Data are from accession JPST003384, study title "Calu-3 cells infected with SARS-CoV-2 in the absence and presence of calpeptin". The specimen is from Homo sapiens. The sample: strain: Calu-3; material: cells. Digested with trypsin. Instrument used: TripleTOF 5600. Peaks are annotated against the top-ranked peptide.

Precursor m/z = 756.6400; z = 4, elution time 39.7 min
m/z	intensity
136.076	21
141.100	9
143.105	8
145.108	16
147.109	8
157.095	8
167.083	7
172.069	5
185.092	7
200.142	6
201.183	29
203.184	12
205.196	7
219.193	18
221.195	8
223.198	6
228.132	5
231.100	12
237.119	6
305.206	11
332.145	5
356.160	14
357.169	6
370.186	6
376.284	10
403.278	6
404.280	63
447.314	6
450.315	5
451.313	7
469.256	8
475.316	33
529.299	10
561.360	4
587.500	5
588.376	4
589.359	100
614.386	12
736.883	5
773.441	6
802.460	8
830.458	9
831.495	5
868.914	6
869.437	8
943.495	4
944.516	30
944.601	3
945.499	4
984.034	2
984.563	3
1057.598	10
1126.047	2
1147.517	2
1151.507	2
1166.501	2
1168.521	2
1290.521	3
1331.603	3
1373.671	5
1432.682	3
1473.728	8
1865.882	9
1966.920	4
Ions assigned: 589.36: b3, 404.28: b1, 475.32: b2, 944.52: b7, 136.08: imm(Y), 614.39: y2, 376.28: a1, 1057.60: b8, 1865.88: y13, 830.46: b6, 157.10: internal PS-CO, 451.31: y1, 185.09: internal PS, 773.44: b5, 332.15: internal TET, 736.88: y10 2+, 172.07: internal GN, 228.13: internal NL, 1373.67: y9, 1966.92: y14, 561.36: a3, 1126.05: y17 2+
Assignment: [+304.2054]-VANPSGNLTETYVQDRGDGMYK[+304.2054]
Confidence: very high
Next best: none in contention
Mods: an iTRAQ 8-plex tag on the N-terminus and an iTRAQ 8-plex tag on K22 | Chemical formula: C116[13C]14H207N35[15N]2O43S | Calculated mass: 3022.5280 Da | Error: +1.0 ppm | Bond coverage: 12 of 21 | Source protein: Filamin-A (FLNA, P21333) | Protein positions: 1297-1318 | Observed mass: 3022.531 Da | Order not shown by the fragments: P4-S5, E10-Y12, Q14-M20